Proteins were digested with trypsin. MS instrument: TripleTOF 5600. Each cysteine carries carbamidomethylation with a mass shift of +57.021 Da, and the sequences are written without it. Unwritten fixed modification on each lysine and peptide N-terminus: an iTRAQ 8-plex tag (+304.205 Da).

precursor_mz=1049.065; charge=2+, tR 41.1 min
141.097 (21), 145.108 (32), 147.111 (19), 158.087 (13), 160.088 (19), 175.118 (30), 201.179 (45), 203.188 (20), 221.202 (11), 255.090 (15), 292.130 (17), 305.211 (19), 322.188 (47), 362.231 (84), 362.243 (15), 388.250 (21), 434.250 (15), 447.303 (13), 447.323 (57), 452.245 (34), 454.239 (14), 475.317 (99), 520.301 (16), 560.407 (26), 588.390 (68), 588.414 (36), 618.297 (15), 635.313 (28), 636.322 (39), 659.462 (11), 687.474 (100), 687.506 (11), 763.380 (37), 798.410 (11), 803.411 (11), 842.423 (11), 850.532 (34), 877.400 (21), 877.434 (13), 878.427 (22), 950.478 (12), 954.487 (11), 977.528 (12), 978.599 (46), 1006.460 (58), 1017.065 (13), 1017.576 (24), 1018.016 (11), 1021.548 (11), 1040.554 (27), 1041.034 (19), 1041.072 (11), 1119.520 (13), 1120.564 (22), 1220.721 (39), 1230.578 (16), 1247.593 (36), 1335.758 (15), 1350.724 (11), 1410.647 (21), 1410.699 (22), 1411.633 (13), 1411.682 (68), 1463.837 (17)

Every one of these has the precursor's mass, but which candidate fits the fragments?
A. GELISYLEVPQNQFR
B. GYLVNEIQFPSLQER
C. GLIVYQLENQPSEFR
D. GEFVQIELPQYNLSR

Candidate C. Ion matches (b and y): 3 for A, 2 for B, 15 for C and 2 for D.

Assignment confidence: 0.99
Peak annotations: 175.118 = y1, 292.130 = internal YQ, 305.211 = tag ion, 322.188 = y2, 362.231 = b1, 447.323 = a2, 475.317 = b2, 560.407 = a3, 588.414 = b3, 618.297 = y5-NH3, 635.313 = y5, 687.474 = b4, 763.380 = y6, 803.411 = y13-NH3²⁺, 850.532 = b5, 877.400 = y7, 978.599 = b6, 1006.460 = y8, 1040.554 = precursor-NH3²⁺, 1220.721 = b8, 1230.578 = y10-NH3, 1247.593 = y10, 1410.647 = y11